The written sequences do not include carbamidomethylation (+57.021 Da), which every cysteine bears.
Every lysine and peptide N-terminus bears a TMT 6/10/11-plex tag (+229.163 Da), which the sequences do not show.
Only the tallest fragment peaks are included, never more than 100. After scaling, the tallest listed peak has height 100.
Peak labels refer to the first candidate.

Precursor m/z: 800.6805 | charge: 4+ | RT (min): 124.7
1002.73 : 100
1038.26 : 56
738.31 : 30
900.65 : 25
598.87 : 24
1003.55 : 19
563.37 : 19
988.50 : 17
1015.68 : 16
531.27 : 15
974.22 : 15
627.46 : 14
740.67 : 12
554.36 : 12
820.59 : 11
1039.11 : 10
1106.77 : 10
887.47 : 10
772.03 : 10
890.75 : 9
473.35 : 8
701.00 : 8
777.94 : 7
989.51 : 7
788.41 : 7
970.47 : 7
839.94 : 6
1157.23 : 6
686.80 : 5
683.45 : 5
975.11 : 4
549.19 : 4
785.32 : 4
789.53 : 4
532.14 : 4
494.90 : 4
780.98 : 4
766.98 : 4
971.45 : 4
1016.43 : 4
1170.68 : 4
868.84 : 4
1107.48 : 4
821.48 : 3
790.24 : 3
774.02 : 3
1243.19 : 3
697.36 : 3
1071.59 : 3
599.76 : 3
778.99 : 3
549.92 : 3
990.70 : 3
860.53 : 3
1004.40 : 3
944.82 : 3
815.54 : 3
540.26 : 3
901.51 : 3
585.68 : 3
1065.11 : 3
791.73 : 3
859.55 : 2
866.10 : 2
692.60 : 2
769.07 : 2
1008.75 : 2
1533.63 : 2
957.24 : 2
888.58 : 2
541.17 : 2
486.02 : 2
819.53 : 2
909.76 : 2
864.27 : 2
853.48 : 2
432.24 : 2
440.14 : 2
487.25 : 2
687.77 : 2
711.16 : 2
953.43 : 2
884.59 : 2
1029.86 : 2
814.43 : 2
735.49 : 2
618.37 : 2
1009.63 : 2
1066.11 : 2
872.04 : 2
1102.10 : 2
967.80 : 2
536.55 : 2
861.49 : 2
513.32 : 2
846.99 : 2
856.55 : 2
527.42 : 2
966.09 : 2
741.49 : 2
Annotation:
m/z 473.35: y_2 +PK
m/z 683.45: y_4 +PI
m/z 1071.59: y_7 +TMR
m/z 1170.68: y_8 +V
m/z 740.67: y_11^2 +PLV
m/z 820.59: y_12^2 +C
m/z 974.22: y_14^2 +FC
m/z 1002.73: y_15^2 +G
m/z 1038.26: y_16^2 +A
m/z 738.31: y_17^3 +H
m/z 1157.23: y_18^2 +T
m/z 890.75: y_21^3 +PCV
m/z 432.24: b_2 +TT
m/z 531.27: b_3 +V
m/z 788.41: b_5 +PC
m/z 887.47: b_6 +V
m/z 988.50: b_7 +T
m/z 563.37: b_8^2 +H
m/z 598.87: b_9^2 +A
m/z 627.46: b_10^2 +G
m/z 780.98: b_12^2 +FC
m/z 1015.68: b_16^2
m/z 1065.11: b_17^2 +V
m/z 554.36: b_8-H2O^2
m/z 772.03: b_12-H2O^2 or y_18^3
m/z 900.65: y_13^2 or b_14-H2O^2
m/z 1106.77: y_17^2 or b_18-H2O^2
m/z 532.14: b_3 isotope
m/z 789.53: b_5 isotope
m/z 888.58: b_6 isotope
m/z 989.51: b_7 isotope
Hits:
1. TTVPCVTHAGFCCPLVVTMRPIPK	0.99
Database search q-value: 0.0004 | Source protein: D-glutamate cyclase, mitochondrial (DGLUCY, Q7Z3D6) | Protein positions: 148-171

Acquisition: Organism: Homo sapiens. Enzyme used for proteolysis: trypsin. The instrument in this experiment was Orbitrap Fusion; ions were fragmented by CID. Fragment m/z values are accurate only to about 0.5.